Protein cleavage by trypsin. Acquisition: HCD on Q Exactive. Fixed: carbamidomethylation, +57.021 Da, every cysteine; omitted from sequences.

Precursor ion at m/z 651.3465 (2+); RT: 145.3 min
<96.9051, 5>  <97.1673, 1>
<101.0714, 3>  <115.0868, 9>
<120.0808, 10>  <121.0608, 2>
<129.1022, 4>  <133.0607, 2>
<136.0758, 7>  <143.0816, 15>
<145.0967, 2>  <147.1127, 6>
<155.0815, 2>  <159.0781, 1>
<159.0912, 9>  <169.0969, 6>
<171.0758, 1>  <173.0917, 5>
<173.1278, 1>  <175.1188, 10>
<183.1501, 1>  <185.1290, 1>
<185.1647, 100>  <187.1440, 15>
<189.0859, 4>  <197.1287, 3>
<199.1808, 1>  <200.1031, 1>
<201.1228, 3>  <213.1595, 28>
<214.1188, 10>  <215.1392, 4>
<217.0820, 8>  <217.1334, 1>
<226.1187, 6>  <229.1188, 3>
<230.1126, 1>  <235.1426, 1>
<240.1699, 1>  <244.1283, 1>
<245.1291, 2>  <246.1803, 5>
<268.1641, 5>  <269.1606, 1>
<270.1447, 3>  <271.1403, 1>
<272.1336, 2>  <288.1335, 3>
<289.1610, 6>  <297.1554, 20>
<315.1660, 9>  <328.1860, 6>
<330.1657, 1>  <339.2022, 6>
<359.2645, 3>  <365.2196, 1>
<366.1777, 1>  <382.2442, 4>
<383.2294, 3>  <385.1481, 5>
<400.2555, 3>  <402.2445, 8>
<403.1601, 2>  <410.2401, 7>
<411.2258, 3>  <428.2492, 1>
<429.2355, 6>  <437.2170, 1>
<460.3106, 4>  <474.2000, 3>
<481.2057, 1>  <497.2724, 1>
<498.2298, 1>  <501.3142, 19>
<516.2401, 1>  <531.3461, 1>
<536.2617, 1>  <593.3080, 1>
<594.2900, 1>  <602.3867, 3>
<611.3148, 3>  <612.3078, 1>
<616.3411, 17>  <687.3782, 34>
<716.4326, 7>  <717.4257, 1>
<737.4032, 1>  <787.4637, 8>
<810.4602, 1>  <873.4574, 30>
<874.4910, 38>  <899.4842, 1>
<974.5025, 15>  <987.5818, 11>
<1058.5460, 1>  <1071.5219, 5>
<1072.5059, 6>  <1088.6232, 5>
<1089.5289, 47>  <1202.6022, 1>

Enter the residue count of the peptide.
Residue count: 11.

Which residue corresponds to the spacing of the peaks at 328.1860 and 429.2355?
It works out to 101.0495, which fits threonine (T) (residue mass 101.0477).

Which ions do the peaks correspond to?
imm. W: 159.0912
y1: 175.1188
a2: 185.1647
internal N[+0.9840]T-CO: 189.0859
internal IN[+0.9840]-CO: 201.1228
b2: 213.1595
internal N[+0.9840]T: 217.0820
internal IN[+0.9840]: 229.1188
y2-NH3: 272.1336
internal TW: 288.1335
y2: 289.1610
b3: 328.1860
internal IN[+0.9840]T: 330.1657
internal N[+0.9840]TW-H2O: 385.1481
y3: 402.2445
internal N[+0.9840]TW: 403.1601
b4-H2O: 411.2258
b4: 429.2355
internal N[+0.9840]TWA: 474.2000
y4: 501.3142
y9-H2O(2+): 536.2617
y5: 616.3411
y6: 687.3782
y7: 873.4574
y8: 974.5025
y9-H2O: 1071.5219
y9-NH3: 1072.5059
y9: 1089.5289

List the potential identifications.
* VIN[+0.9840]TWADVINR - 99%

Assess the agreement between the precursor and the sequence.
Calculation gives m/z 651.3461, hence an error of +0.7 ppm.